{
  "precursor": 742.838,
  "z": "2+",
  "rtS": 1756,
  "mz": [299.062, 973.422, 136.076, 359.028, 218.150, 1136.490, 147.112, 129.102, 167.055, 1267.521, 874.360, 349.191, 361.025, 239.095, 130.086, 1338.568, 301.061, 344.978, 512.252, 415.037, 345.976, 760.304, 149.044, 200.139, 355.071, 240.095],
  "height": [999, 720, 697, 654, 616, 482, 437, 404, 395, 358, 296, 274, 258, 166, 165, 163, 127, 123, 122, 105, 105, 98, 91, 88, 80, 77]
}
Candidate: [Acetyl]-SSEREENVYMAK
Match probability: 0.99
Other contenders: none found
Explained intensity: 61% | Bonds covered: 6 of 11 | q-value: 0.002
Assignments: {"129.102": "y1-H2O", "130.086": "y1-NH3", "136.076": "imm. Y", "147.112": "y1", "200.139": "y2-H2O", "218.150": "y2", "349.191": "y3", "512.252": "y4", "760.304": "b6", "874.360": "b7", "973.422": "b8", "1136.490": "b9", "1267.521": "b10", "1338.568": "b11"}

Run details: The proteins packaged in purified particles of medusavirus, a large DNA virus from hot spring water that infects Acanthamoeba, were identified. A single shotgun proteomics run of the purified virions was acquired. Sample details: organism: Medusavirus; material: purified virus particles; extract: whole virion proteins, tryptic digest; genome: AP018495. Protein cleavage by trypsin. Note that the instrument was Q Exactive Plus.